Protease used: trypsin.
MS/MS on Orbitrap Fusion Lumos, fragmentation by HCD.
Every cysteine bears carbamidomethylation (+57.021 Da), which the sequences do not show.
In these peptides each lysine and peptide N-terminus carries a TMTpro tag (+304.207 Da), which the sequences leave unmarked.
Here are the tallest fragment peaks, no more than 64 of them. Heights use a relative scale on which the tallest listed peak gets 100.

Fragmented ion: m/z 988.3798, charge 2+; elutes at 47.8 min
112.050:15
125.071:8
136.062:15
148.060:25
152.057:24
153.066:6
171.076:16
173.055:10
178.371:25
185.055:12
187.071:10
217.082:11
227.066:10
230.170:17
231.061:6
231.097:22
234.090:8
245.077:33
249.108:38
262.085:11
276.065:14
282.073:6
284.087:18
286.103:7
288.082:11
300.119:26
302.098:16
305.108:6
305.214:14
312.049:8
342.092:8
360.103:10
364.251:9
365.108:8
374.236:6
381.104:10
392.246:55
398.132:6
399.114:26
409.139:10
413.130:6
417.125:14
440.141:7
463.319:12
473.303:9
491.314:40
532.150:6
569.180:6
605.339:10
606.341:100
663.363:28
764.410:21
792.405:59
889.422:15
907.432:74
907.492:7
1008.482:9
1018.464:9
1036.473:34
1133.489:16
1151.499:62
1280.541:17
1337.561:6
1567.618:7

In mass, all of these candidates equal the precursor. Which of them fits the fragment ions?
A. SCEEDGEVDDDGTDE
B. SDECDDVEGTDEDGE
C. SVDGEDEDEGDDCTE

Choose C, SVDGEDEDEGDDCTE. Matching b and y ions: 2 for A, 2 for B and 14 for C.

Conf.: 0.99
Peak identities:
y1+	148.060
y2+	249.108
y3+	409.139
b1+	392.246
b2+	491.314
b3+	606.341
b4+	663.363
b5+	792.405
b6+	907.432
b7+	1036.473
b8+	1151.499
b9+	1280.541
b10+	1337.561
b12+	1567.618
y2-H2O+	231.097
b2-H2O+	473.303
b6-H2O+	889.422
b7-H2O+	1018.464
b8-H2O+	1133.489
a1+	364.251
a2+	463.319
a5+	764.410
a7+	1008.482
int(DG)	173.055
int(GE)	187.071
int(ED-CO)	217.082
int(ED-H2O)	227.066
int(DD)	231.061
int(CT-CO)	234.090
int(ED)	245.077
int(CT)	262.085
int(DC)	276.065
int(DGE-H2O)	284.087
int(GDD)	288.082
int(DGE)	302.098
int(DED-H2O)	342.092
int(DED)	360.103
int(DGED)	417.125
cleaved tag	305.214